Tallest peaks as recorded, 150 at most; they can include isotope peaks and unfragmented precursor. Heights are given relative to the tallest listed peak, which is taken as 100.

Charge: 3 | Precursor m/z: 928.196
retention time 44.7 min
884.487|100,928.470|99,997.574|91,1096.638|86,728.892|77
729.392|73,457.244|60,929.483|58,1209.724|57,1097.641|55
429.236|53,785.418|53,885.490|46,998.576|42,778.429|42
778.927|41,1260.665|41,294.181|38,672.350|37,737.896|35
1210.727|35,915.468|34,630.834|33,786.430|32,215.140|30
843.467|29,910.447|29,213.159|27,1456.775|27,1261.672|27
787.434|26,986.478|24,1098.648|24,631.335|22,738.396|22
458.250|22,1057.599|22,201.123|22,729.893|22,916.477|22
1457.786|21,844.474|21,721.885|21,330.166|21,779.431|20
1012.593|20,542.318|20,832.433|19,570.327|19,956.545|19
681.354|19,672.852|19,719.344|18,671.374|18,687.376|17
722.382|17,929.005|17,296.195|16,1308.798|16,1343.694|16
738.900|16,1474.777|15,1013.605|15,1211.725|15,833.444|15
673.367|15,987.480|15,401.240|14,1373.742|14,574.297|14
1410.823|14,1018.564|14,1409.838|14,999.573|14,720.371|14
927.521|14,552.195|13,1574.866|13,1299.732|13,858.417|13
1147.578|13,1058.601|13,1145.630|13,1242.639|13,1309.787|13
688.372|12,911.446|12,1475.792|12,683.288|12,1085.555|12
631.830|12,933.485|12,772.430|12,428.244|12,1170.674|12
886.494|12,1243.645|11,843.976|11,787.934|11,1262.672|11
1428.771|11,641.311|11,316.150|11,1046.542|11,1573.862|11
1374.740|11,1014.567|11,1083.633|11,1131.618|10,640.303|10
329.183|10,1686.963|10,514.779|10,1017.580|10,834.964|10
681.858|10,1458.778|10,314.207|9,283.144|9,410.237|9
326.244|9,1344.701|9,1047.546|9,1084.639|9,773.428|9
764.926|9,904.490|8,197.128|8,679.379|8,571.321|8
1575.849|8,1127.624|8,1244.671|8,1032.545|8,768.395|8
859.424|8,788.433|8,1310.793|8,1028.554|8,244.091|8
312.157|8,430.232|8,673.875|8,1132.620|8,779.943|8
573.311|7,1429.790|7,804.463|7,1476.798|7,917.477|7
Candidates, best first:
1. ITDVIPHGAINELTVLVLVNTIYFK (confidence 99%)
Modified residues: none
Calculated monoisotopic mass: 2781.5681 Da
Matched intensity: 58%
Cleavages seen: 19 of 24
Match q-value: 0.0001
Order not fixed by the main ion series: I1-T2, P6-A9, F24-K25
Explained peaks: 197.13 [b2-H2O], 213.16 [internal VI], 215.14 [b2], 244.09 [internal NE], 294.18 [y2], 312.16 [b3-H2O], 316.15 [internal TDV], 326.24 [internal LVL], 329.18 [internal NTI], 330.17 [b3], 401.24 [a4], 429.24 [b4], 457.24 [y3], 458.25 [y3 M+1], 542.32 [b5], 570.33 [y4], 630.83 [b12++], 631.34 [b12++ M+1], 671.37 [y5], 687.38 [b13++], 728.89 [b14-H2O++], 729.39 [b14-H2O++ M+1], 729.89 [b14-H2O++ M+2], 737.90 [b14++], 738.40 [b14++ M+1], 738.90 [b14++ M+2], 768.40 [y6-NH3], 778.43 [b15-H2O++], 778.93 [b15-H2O++ M+1], 779.43 [b15-H2O++ M+2], 785.42 [y6], 834.96 [b16-H2O++], 884.49 [y7], 885.49 [y7 M+1], 886.49 [y7 M+2], 904.49 [b9], 997.57 [y8], 998.58 [y8 M+1], 999.57 [y8 M+2], 1017.58 [b10], 1096.64 [y9], 1097.64 [y9 M+1], 1098.65 [y9 M+2], 1131.62 [b11], 1132.62 [b11 M+1], 1209.72 [y10], 1210.73 [y10 M+1], 1211.73 [y10 M+2], 1242.64 [b12-H2O], 1243.65 [b12-H2O M+1], 1260.67 [b12], 1261.67 [b12 M+1], 1262.67 [b12 M+2], 1308.80 [y11], 1373.74 [b13], 1374.74 [b13 M+1], 1409.84 [y12], 1456.78 [b14-H2O], 1457.79 [b14-H2O M+1], 1458.78 [b14-H2O M+2], 1474.78 [b14], 1475.79 [b14 M+1], 1476.80 [b14 M+2], 1573.86 [b15], 1574.87 [b15 M+1], 1686.96 [b16]
Further peaks fit a co-eluting peptide: LSLLEELTLAENQLLR [z=2] - 201.12 [b2], 314.21 [b3], 772.43 [y6], 843.47 [y7], 1012.59 [b9], 1057.60 [y9], 1083.63 [b10], 1299.73 [y11], 1428.77 [y12]

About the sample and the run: The protein sample was treated with trypsin for digestion. Setup: Orbitrap Exploris 240, HCD.